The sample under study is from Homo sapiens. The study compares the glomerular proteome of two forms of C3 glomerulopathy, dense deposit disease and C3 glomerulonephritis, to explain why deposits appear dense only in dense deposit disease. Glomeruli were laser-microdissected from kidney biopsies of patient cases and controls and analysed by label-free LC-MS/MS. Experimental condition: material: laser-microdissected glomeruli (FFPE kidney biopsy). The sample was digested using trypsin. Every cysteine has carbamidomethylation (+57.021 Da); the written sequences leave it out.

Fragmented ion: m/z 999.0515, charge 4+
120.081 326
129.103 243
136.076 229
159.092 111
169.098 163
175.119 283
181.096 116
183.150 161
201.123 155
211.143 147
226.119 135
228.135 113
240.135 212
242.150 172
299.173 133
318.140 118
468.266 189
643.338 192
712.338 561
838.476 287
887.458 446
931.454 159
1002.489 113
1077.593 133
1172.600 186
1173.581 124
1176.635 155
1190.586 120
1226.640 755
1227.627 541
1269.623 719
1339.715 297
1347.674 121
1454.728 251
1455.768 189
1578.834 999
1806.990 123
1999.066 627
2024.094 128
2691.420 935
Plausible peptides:
1) IQANLAINPAALLPTAASQISEVKPVLPELAFPSSEHR: 0.60
Annotated peaks:
120.081 326 F immonium
129.103 243 ?
136.076 229 ?
159.092 111 ?
169.098 163 ?
175.119 283 y(1)
181.096 116 ?
183.150 161 ?
201.123 155 ?
211.143 147 ?
226.119 135 ?
228.135 113 ?
240.135 212 internal PAA
242.150 172 b(2)
299.173 133 internal ANL
318.140 118 ?
468.266 189 ?
643.338 192 ?
712.338 561 y(6)
838.476 287 b(8)
887.458 446 ?
931.454 159 ?
1002.489 113 ?
1077.593 133 ?
1172.600 186 ?
1173.581 124 ?
1176.635 155 ?
1190.586 120 ?
1226.640 755 ?
1227.627 541 ?
1269.623 719 y(11)
1339.715 297 ?
1347.674 121 ?
1454.728 251 ?
1455.768 189 ?
1578.834 999 y(14)
1806.990 123 ?
1999.066 627 ?
2024.094 128 ?
2691.420 935 ?